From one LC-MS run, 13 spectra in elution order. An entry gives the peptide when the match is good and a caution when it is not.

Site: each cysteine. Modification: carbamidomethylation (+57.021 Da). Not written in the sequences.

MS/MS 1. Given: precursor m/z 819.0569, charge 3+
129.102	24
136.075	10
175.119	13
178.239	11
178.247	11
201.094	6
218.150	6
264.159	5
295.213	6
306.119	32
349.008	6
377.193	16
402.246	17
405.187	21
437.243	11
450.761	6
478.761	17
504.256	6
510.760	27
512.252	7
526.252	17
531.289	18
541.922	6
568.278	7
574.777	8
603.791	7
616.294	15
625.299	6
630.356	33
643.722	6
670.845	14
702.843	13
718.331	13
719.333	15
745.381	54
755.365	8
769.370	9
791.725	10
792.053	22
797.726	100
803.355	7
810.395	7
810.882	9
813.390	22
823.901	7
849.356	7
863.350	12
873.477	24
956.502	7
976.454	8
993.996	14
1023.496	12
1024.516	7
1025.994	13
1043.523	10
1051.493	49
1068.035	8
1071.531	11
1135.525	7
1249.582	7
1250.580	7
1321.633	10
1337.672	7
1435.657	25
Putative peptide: [-18.0106]-EGHVVDRFEPTADM[+15.9949]KDVEAGVR
Est. probability: 75%
Alternatives: none close
Matched peaks:
129.102	24 unknown
136.075	10 unknown
175.119	13 y_1
178.239	11 unknown
178.247	11 unknown
201.094	6 unknown
218.150	6 unknown
264.159	5 unknown
295.213	6 unknown
306.119	32 b_3
349.008	6 unknown
377.193	16 a_4
402.246	17 y_4
405.187	21 b_4
437.243	11 y_8^2+
450.761	6 unknown
478.761	17 y_9-64^2+
504.256	6 b_5
510.760	27 y_9^2+
512.252	7 unknown
526.252	17 b_9^2+
531.289	18 y_5
541.922	6 unknown
568.278	7 y_10^2+
574.777	8 b_10^2+
603.791	7 y_11^2+
616.294	15 b_11-18^2+
625.299	6 b_11^2+
630.356	33 y_6
643.722	6 unknown
670.845	14 y_13-64^2+
702.843	13 y_13^2+
718.331	13 b_13^2+
719.333	15 unknown
745.381	54 y_7
755.365	8 unknown
769.370	9 unknown
791.725	10 unknown
792.053	22 unknown
797.726	100 precursor-64^3+
803.355	7 unknown
810.395	7 unknown
810.882	9 unknown
813.390	22 precursor-17^3+
823.901	7 unknown
849.356	7 unknown
863.350	12 unknown
873.477	24 y_8
956.502	7 unknown
976.454	8 y_17^2+
993.996	14 y_18-64^2+
1023.496	12 a_9
1024.516	7 unknown
1025.994	13 y_18^2+
1043.523	10 unknown
1051.493	49 b_9
1068.035	8 unknown
1071.531	11 unknown
1135.525	7 unknown
1249.582	7 b_11
1250.580	7 b_11 13C
1321.633	10 unknown
1337.672	7 unknown
1435.657	25 b_13

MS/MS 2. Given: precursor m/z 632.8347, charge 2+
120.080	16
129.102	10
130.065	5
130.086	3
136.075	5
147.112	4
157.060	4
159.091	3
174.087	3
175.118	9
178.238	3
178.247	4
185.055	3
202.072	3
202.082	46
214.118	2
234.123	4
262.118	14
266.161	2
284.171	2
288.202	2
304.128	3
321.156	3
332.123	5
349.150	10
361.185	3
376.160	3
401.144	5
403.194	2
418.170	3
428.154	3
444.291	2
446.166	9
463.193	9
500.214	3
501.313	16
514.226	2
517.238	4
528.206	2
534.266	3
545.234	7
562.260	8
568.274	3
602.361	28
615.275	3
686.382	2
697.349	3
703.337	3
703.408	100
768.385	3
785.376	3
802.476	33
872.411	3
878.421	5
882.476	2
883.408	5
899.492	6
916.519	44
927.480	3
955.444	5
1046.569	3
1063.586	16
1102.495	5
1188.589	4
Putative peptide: SNFNVTTGGVIR
Est. probability: 99%
Alternatives: none close
Theoretical neutral mass: 1263.6571 Da | Mass error: -1.8 ppm | Matched intensity: 76% | Peptide ends: one end was not made by the enzyme | Residues the ladder does not order: S1-N2, G9-V10
Matched peaks:
120.080	16 immonium F
129.102	10 unknown
130.065	5 unknown
130.086	3 unknown
136.075	5 unknown
147.112	4 unknown
157.060	4 unknown
159.091	3 unknown
174.087	3 a_2
175.118	9 y_1
178.238	3 unknown
178.247	4 unknown
185.055	3 b_2-17
202.072	3 unknown
202.082	46 b_2
214.118	2 int. NV
234.123	4 int. NF-28
262.118	14 int. NF
266.161	2 unknown
284.171	2 unknown
288.202	2 y_2
304.128	3 unknown
321.156	3 a_3
332.123	5 b_3-17
349.150	10 b_3
361.185	3 int. FNV
376.160	3 int. NFN
401.144	5 unknown
403.194	2 unknown
418.170	3 unknown
428.154	3 unknown
444.291	2 y_4
446.166	9 b_4-17
463.193	9 b_4
500.214	3 unknown
501.313	16 y_5
514.226	2 unknown
517.238	4 unknown
528.206	2 unknown
534.266	3 a_5
545.234	7 b_5-17
562.260	8 b_5
568.274	3 unknown
602.361	28 y_6
615.275	3 unknown
686.382	2 y_7-17
697.349	3 unknown
703.337	3 unknown
703.408	100 y_7
768.385	3 unknown
785.376	3 unknown
802.476	33 y_8
872.411	3 unknown
878.421	5 unknown
882.476	2 unknown
883.408	5 unknown
899.492	6 y_9-17
916.519	44 y_9
927.480	3 unknown
955.444	5 unknown
1046.569	3 y_10-17
1063.586	16 y_10
1102.495	5 unknown
1188.589	4 unknown

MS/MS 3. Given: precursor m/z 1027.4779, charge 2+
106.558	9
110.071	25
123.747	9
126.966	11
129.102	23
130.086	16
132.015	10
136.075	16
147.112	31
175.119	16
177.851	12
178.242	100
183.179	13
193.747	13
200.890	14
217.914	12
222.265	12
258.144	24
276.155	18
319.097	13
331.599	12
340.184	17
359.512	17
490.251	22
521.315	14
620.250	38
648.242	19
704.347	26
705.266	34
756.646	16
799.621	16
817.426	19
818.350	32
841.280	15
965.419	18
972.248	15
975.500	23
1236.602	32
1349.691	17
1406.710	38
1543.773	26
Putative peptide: YDTMHGIFNGTIE[+14.0157]ADVEK
Est. probability: 85%
Alternatives: none close
Theoretical neutral mass: 2052.9463 Da | Mass error: -2.4 ppm | Matched intensity: 57% | Residues the ladder does not order: Y1-M4, G10-T11, E13-A14, D15-V16
Matched peaks:
106.558	9 unknown
110.071	25 immonium H
123.747	9 unknown
126.966	11 unknown
129.102	23 y_1-18
130.086	16 y_1-17
132.015	10 unknown
136.075	16 immonium Y
147.112	31 y_1
175.119	16 unknown
177.851	12 unknown
178.242	100 unknown
183.179	13 unknown
193.747	13 unknown
200.890	14 unknown
217.914	12 unknown
222.265	12 unknown
258.144	24 y_2-18
276.155	18 y_2
319.097	13 unknown
331.599	12 unknown
340.184	17 unknown
359.512	17 unknown
490.251	22 y_4
521.315	14 unknown
620.250	38 a_5
648.242	19 b_5
704.347	26 y_6
705.266	34 b_6
756.646	16 unknown
799.621	16 unknown
817.426	19 y_7
818.350	32 b_7
841.280	15 unknown
965.419	18 b_8
972.248	15 unknown
975.500	23 y_9
1236.602	32 y_11
1349.691	17 y_12
1406.710	38 y_13
1543.773	26 y_14

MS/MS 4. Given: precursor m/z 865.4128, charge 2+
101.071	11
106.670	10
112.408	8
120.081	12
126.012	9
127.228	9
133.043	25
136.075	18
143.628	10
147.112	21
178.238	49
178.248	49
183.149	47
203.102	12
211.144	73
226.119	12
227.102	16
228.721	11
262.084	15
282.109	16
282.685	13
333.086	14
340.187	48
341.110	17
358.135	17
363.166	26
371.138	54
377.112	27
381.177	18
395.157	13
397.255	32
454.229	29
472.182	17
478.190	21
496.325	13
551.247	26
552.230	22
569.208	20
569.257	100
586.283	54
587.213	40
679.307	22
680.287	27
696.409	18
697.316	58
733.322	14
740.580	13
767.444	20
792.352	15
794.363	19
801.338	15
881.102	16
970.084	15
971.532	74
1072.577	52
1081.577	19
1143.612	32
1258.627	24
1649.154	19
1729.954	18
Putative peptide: [-18.0106]-EVCTDATGFAEAVHIK
Est. probability: 75%
Alternatives: none close
Matched peaks:
101.071	11 unknown
106.670	10 unknown
112.408	8 unknown
120.081	12 immonium F
126.012	9 unknown
127.228	9 unknown
133.043	25 immonium C(cam)
136.075	18 unknown
143.628	10 unknown
147.112	21 y_1
178.238	49 unknown
178.248	49 unknown
183.149	47 unknown
203.102	12 unknown
211.144	73 unknown
226.119	12 unknown
227.102	16 unknown
228.721	11 unknown
262.084	15 unknown
282.109	16 unknown
282.685	13 unknown
333.086	14 unknown
340.187	48 unknown
341.110	17 unknown
358.135	17 unknown
363.166	26 unknown
371.138	54 b_3
377.112	27 int. CTD
381.177	18 unknown
395.157	13 unknown
397.255	32 y_3
454.229	29 unknown
472.182	17 b_4
478.190	21 unknown
496.325	13 y_4
551.247	26 unknown
552.230	22 unknown
569.208	20 b_5-18
569.257	100 unknown
586.283	54 unknown
587.213	40 b_5
679.307	22 unknown
680.287	27 unknown
696.409	18 y_6
697.316	58 unknown
733.322	14 unknown
740.580	13 unknown
767.444	20 y_7
792.352	15 b_15^2+
794.363	19 unknown
801.338	15 unknown
881.102	16 unknown
970.084	15 unknown
971.532	74 y_9
1072.577	52 y_10
1081.577	19 unknown
1143.612	32 y_11
1258.627	24 y_12
1649.154	19 unknown
1729.954	18 unknown

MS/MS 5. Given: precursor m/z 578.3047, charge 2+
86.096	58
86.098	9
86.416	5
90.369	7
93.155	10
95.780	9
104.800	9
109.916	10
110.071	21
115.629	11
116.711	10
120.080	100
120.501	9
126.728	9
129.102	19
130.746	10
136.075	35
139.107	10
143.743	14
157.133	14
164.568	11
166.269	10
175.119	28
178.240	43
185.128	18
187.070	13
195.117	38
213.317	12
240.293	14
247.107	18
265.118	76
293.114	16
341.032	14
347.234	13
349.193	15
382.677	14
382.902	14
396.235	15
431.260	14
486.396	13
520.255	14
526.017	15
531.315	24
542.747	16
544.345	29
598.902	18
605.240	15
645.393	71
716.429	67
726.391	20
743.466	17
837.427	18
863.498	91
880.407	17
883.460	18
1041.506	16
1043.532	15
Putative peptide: EYFATLE[+14.0157]LR
Est. probability: 90%
Alternatives: none close
Theoretical neutral mass: 1154.5972 Da | Mass error: -2.0 ppm | Matched intensity: 46% | Residues the ladder does not order: E1-Y2, E7-L8
Matched peaks:
86.096	58 immonium L/I
86.098	9 unknown
86.416	5 unknown
90.369	7 unknown
93.155	10 unknown
95.780	9 unknown
104.800	9 unknown
109.916	10 unknown
110.071	21 unknown
115.629	11 unknown
116.711	10 unknown
120.080	100 immonium F
120.501	9 unknown
126.728	9 unknown
129.102	19 unknown
130.746	10 unknown
136.075	35 immonium Y
139.107	10 unknown
143.743	14 unknown
157.133	14 unknown
164.568	11 unknown
166.269	10 unknown
175.119	28 y_1
178.240	43 unknown
185.128	18 unknown
187.070	13 unknown
195.117	38 unknown
213.317	12 unknown
240.293	14 unknown
247.107	18 unknown
265.118	76 a_2
293.114	16 b_2
341.032	14 unknown
347.234	13 unknown
349.193	15 unknown
382.677	14 unknown
382.902	14 unknown
396.235	15 unknown
431.260	14 y_3
486.396	13 unknown
520.255	14 unknown
526.017	15 unknown
531.315	24 unknown
542.747	16 unknown
544.345	29 y_4
598.902	18 unknown
605.240	15 unknown
645.393	71 y_5
716.429	67 y_6
726.391	20 unknown
743.466	17 unknown
837.427	18 unknown
863.498	91 y_7
880.407	17 unknown
883.460	18 unknown
1041.506	16 unknown
1043.532	15 unknown

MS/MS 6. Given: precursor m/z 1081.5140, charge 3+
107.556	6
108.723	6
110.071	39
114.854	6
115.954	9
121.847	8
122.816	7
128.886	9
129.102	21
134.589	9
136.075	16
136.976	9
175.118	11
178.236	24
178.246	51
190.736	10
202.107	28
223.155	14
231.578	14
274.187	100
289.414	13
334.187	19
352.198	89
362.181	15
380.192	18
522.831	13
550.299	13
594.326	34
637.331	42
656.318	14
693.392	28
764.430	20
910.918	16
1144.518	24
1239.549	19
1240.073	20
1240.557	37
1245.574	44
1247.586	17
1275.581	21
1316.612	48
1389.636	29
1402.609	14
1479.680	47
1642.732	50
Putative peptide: TLHIEVAPFYEGN[+0.9840]KYYATTYQDFTDVR
Est. probability: 85%
Alternatives: none close
Theoretical neutral mass: 3241.5244 Da | Mass error: -1.3 ppm | Matched intensity: 65% | Residues the ladder does not order: T1-H3, P8-K14, T19-D22, F23-D25
Matched peaks:
107.556	6 unknown
108.723	6 unknown
110.071	39 immonium H
114.854	6 unknown
115.954	9 unknown
121.847	8 unknown
122.816	7 unknown
128.886	9 unknown
129.102	21 unknown
134.589	9 unknown
136.075	16 immonium Y
136.976	9 unknown
175.118	11 y_1
178.236	24 unknown
178.246	51 unknown
190.736	10 unknown
202.107	28 unknown
223.155	14 unknown
231.578	14 unknown
274.187	100 y_2
289.414	13 unknown
334.187	19 b_3-18
352.198	89 b_3
362.181	15 int. HIE-18
380.192	18 int. HIE
522.831	13 unknown
550.299	13 unknown
594.326	34 b_5
637.331	42 y_5
656.318	14 unknown
693.392	28 b_6
764.430	20 b_7
910.918	16 unknown
1144.518	24 y_9
1239.549	19 unknown
1240.073	20 y_20^2+
1240.557	37 unknown
1245.574	44 y_10
1247.586	17 unknown
1275.581	21 y_21^2+
1316.612	48 y_11
1389.636	29 y_23^2+
1402.609	14 unknown
1479.680	47 y_12
1642.732	50 y_13

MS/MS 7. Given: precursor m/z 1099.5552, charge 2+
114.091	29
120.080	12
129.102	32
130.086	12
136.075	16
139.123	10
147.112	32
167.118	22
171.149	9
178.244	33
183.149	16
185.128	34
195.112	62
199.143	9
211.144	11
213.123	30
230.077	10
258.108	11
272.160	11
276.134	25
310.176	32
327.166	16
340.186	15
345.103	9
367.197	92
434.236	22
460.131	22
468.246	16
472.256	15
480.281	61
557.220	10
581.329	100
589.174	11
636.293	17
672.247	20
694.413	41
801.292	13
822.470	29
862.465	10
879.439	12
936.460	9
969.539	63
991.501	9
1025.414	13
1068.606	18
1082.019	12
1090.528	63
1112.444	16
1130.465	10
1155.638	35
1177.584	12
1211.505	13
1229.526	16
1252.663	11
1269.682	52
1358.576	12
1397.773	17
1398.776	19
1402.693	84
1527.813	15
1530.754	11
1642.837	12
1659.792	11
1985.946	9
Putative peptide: unknown

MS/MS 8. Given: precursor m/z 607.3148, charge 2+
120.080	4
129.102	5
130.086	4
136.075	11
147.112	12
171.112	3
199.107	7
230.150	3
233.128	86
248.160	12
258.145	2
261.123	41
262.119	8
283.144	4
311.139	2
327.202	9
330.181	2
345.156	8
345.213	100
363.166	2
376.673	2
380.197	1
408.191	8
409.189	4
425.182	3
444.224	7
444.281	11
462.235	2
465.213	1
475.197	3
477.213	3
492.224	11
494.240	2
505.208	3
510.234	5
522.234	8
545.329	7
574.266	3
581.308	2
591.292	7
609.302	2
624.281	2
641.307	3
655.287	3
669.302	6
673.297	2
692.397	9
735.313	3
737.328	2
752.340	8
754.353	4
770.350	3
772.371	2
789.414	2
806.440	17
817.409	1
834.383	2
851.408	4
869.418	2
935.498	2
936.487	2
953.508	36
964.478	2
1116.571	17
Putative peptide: PYFNFTVPTK
Est. probability: 99%
Alternatives: none close
Theoretical neutral mass: 1212.6179 Da | Mass error: -2.4 ppm | Matched intensity: 88% | Peptide ends: one end was not made by the enzyme | Residues the ladder does not order: none
Matched peaks:
120.080	4 immonium F
129.102	5 y_1-18
130.086	4 y_1-17
136.075	11 immonium Y
147.112	12 y_1
171.112	3 int. PT-28
199.107	7 int. PT
230.150	3 y_2-18
233.128	86 a_2
248.160	12 y_2
258.145	2 unknown
261.123	41 b_2
262.119	8 int. FN
283.144	4 int. YF-28
311.139	2 int. YF
327.202	9 y_3-18
330.181	2 unknown
345.156	8 int. NFT-18
345.213	100 y_3
363.166	2 int. NFT
376.673	2 unknown
380.197	1 a_3
408.191	8 b_3
409.189	4 int. FNF
425.182	3 int. YFN
444.224	7 unknown
444.281	11 y_4
462.235	2 int. NFTV
465.213	1 unknown
475.197	3 unknown
477.213	3 unknown
492.224	11 unknown
494.240	2 a_4
505.208	3 b_4-17
510.234	5 int. FNFT
522.234	8 b_4
545.329	7 y_5
574.266	3 unknown
581.308	2 unknown
591.292	7 unknown
609.302	2 unknown
624.281	2 unknown
641.307	3 a_5
655.287	3 unknown
669.302	6 b_5
673.297	2 unknown
692.397	9 y_6
735.313	3 unknown
737.328	2 unknown
752.340	8 b_6-18
754.353	4 unknown
770.350	3 b_6
772.371	2 unknown
789.414	2 y_7-17
806.440	17 y_7
817.409	1 unknown
834.383	2 unknown
851.408	4 b_7-18
869.418	2 b_7
935.498	2 y_8-18
936.487	2 y_8-17
953.508	36 y_8
964.478	2 unknown
1116.571	17 y_9

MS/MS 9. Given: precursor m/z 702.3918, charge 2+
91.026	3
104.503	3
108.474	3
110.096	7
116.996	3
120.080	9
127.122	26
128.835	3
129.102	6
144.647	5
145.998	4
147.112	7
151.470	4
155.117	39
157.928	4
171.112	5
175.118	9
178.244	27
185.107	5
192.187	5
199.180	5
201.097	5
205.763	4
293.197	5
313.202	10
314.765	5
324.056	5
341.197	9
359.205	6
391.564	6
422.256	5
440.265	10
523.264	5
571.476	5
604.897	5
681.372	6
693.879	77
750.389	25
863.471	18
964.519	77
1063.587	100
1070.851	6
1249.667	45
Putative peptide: [+26.0157]-KWVTINISNFR
Est. probability: 90%
Alternatives: none close
Theoretical neutral mass: 1402.7721 Da | Mass error: -2.2 ppm | Matched intensity: 75% | Residues the ladder does not order: N6-I7, S8-F10
Matched peaks:
91.026	3 unknown
104.503	3 unknown
108.474	3 unknown
110.096	7 unknown
116.996	3 unknown
120.080	9 immonium F
127.122	26 a_1
128.835	3 unknown
129.102	6 unknown
144.647	5 unknown
145.998	4 unknown
147.112	7 unknown
151.470	4 unknown
155.117	39 b_1
157.928	4 unknown
171.112	5 unknown
175.118	9 y_1
178.244	27 unknown
185.107	5 unknown
192.187	5 unknown
199.180	5 unknown
201.097	5 unknown
205.763	4 unknown
293.197	5 unknown
313.202	10 a_2
314.765	5 unknown
324.056	5 unknown
341.197	9 b_2
359.205	6 unknown
391.564	6 unknown
422.256	5 b_3-18
440.265	10 b_3
523.264	5 y_4
571.476	5 unknown
604.897	5 unknown
681.372	6 unknown
693.879	77 precursor-17^2+
750.389	25 y_6
863.471	18 y_7
964.519	77 y_8
1063.587	100 y_9
1070.851	6 unknown
1249.667	45 y_10

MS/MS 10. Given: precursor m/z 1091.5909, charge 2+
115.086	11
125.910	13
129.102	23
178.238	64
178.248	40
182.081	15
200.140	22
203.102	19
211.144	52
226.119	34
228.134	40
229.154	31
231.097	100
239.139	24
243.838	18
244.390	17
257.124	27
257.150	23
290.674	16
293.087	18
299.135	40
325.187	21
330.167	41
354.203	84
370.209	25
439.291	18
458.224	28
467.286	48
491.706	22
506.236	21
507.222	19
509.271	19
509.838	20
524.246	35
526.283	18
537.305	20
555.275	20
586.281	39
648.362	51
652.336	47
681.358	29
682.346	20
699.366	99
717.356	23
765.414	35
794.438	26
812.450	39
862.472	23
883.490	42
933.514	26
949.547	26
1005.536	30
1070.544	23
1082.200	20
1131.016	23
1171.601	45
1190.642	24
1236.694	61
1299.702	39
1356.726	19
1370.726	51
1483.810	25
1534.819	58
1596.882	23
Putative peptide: SE[+14.0157]VQQLLAKPQPSNPLE[+14.0157]LY
Est. probability: 90%
Alternatives: none close
Theoretical neutral mass: 2181.1681 Da | Mass error: -0.4 ppm | Matched intensity: 66% | Residues the ladder does not order: S1-E2, P10-Q11, P12-N14, P15-L18
Matched peaks:
115.086	11 unknown
125.910	13 unknown
129.102	23 unknown
178.238	64 unknown
178.248	40 unknown
182.081	15 y_1
200.140	22 int. AK
203.102	19 a_2
211.144	52 int. PL
226.119	34 int. PQ
228.134	40 int. VQ
229.154	31 int. LE[+14.0157]-28
231.097	100 b_2
239.139	24 int. LE[+14.0157]-18
243.838	18 unknown
244.390	17 unknown
257.124	27 int. QQ
257.150	23 int. LE[+14.0157]
290.674	16 unknown
293.087	18 unknown
299.135	40 int. PSN
325.187	21 int. NPL
330.167	41 b_3
354.203	84 int. PLE[+14.0157]
370.209	25 int. QQL
439.291	18 unknown
458.224	28 b_4
467.286	48 int. PLE[+14.0157]L
491.706	22 unknown
506.236	21 unknown
507.222	19 unknown
509.271	19 int. PSNPL
509.838	20 unknown
524.246	35 int. PQPSN
526.283	18 unknown
537.305	20 unknown
555.275	20 unknown
586.281	39 b_5
648.362	51 y_5
652.336	47 unknown
681.358	29 b_6-18
682.346	20 b_6-17
699.366	99 b_6
717.356	23 unknown
765.414	35 unknown
794.438	26 b_7-18
812.450	39 b_7
862.472	23 unknown
883.490	42 b_8
933.514	26 unknown
949.547	26 unknown
1005.536	30 unknown
1070.544	23 unknown
1082.200	20 unknown
1131.016	23 unknown
1171.601	45 y_10
1190.642	24 unknown
1236.694	61 b_11
1299.702	39 y_11
1356.726	19 unknown
1370.726	51 y_12
1483.810	25 y_13
1534.819	58 b_14
1596.882	23 y_14

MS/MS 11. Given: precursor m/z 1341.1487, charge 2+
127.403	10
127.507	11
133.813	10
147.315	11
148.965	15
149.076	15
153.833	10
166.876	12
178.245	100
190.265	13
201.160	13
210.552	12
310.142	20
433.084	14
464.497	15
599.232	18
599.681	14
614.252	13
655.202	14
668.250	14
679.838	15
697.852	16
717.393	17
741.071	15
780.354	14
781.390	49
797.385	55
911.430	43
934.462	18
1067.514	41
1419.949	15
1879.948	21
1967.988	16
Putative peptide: IENDGSVSPVSDISTLGVNPNYLM[+31.9898]K
Est. probability: 30%
Alternatives: none close
Matched peaks:
127.403	10 unknown
127.507	11 unknown
133.813	10 unknown
147.315	11 unknown
148.965	15 unknown
149.076	15 unknown
153.833	10 unknown
166.876	12 unknown
178.245	100 unknown
190.265	13 unknown
201.160	13 unknown
210.552	12 unknown
310.142	20 y_2
433.084	14 unknown
464.497	15 unknown
599.232	18 b_6-17
599.681	14 unknown
614.252	13 unknown
655.202	14 unknown
668.250	14 unknown
679.838	15 unknown
697.852	16 unknown
717.393	17 unknown
741.071	15 unknown
780.354	14 y_6-17
781.390	49 unknown
797.385	55 y_6
911.430	43 y_7
934.462	18 unknown
1067.514	41 y_9
1419.949	15 unknown
1879.948	21 y_17
1967.988	16 unknown

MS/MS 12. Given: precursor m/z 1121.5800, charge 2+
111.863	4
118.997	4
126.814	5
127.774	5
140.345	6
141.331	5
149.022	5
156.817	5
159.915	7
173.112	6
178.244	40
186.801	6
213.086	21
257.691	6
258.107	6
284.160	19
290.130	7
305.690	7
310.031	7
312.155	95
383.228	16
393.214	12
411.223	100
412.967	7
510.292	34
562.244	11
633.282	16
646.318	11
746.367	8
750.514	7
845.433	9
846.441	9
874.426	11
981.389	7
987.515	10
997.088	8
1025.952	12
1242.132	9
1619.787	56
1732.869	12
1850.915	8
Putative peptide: [+26.0157]-EGVVVLPSGLQYEVIAEGNDK
Est. probability: 40%
Alternatives: none close
Matched peaks:
111.863	4 unknown
118.997	4 unknown
126.814	5 unknown
127.774	5 unknown
140.345	6 unknown
141.331	5 unknown
149.022	5 unknown
156.817	5 unknown
159.915	7 unknown
173.112	6 unknown
178.244	40 unknown
186.801	6 unknown
213.086	21 b_2
257.691	6 unknown
258.107	6 int. AEG
284.160	19 a_3
290.130	7 unknown
305.690	7 unknown
310.031	7 unknown
312.155	95 b_3
383.228	16 a_4
393.214	12 b_4-18
411.223	100 b_4
412.967	7 unknown
510.292	34 b_5
562.244	11 y_5
633.282	16 y_6
646.318	11 int. PSGLQY
746.367	8 y_7
750.514	7 unknown
845.433	9 y_8
846.441	9 y_8 13C
874.426	11 unknown
981.389	7 unknown
987.515	10 unknown
997.088	8 unknown
1025.952	12 unknown
1242.132	9 unknown
1619.787	56 y_15
1732.869	12 y_16
1850.915	8 unknown

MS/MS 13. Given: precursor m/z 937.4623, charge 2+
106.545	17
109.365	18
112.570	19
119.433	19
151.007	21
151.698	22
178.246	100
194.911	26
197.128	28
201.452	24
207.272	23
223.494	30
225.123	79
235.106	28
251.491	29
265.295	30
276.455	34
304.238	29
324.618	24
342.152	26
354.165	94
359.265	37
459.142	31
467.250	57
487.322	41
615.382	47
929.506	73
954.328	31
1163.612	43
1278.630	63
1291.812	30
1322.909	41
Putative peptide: [-18.0106]-EIELEDSFENAGAQLVK
Est. probability: 75%
Alternatives: none close
Matched peaks:
106.545	17 unknown
109.365	18 unknown
112.570	19 unknown
119.433	19 unknown
151.007	21 unknown
151.698	22 unknown
178.246	100 unknown
194.911	26 unknown
197.128	28 a_2
201.452	24 unknown
207.272	23 unknown
223.494	30 unknown
225.123	79 b_2
235.106	28 int. SF
251.491	29 unknown
265.295	30 unknown
276.455	34 unknown
304.238	29 unknown
324.618	24 unknown
342.152	26 unknown
354.165	94 b_3
359.265	37 y_3
459.142	31 unknown
467.250	57 b_4
487.322	41 y_4
615.382	47 y_6
929.506	73 y_9
954.328	31 unknown
1163.612	43 y_11
1278.630	63 y_12
1291.812	30 unknown
1322.909	41 unknown

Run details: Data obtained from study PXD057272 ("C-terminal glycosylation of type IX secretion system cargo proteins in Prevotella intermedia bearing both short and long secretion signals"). The material is from Prevotella intermedia ATCC 25611 = DSM 20706. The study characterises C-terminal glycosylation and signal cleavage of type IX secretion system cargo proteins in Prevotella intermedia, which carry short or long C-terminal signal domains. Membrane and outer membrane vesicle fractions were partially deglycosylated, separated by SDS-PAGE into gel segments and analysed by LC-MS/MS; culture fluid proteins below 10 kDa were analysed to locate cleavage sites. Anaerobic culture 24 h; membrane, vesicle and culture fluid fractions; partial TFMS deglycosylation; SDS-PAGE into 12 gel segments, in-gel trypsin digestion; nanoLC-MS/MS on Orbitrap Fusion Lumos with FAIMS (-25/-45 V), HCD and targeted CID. Sample conditions: strain: ATCC 25611; medium: brain-heart infusion and tryptic soy broth with hemin, vitamin K and cysteine; time: 24 h growth. Cleavage enzyme: trypsin. Setup: Orbitrap Fusion Lumos, HCD.